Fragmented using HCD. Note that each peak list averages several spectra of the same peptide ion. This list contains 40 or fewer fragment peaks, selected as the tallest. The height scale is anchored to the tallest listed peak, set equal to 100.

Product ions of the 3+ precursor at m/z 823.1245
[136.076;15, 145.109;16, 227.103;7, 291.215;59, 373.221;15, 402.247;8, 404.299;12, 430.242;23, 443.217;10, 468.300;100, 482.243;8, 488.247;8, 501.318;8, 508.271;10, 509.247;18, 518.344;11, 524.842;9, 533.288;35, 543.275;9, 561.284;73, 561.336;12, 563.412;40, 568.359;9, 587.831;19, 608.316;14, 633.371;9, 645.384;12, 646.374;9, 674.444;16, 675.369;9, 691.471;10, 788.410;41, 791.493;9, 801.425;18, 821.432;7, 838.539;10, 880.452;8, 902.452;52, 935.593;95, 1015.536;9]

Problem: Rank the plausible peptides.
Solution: (itraq4)-IDGMLNNISTESLPFQK(itraq4)K(itraq4)
Chance of being right: 0.99

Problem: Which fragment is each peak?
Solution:
145.11 intact tag
291.22 y1
373.22 b2
402.25 a3
430.24 b3
468.30 y5^2
524.84 y6^2
533.29 a4
543.28 b4-18
561.28 b4
563.41 y2
568.36 y7^2
645.38 int PFQK(itraq4)
674.44 y3-17
691.47 y3
788.41 b6
838.54 y4
902.45 b7
935.59 y5
1015.54 b8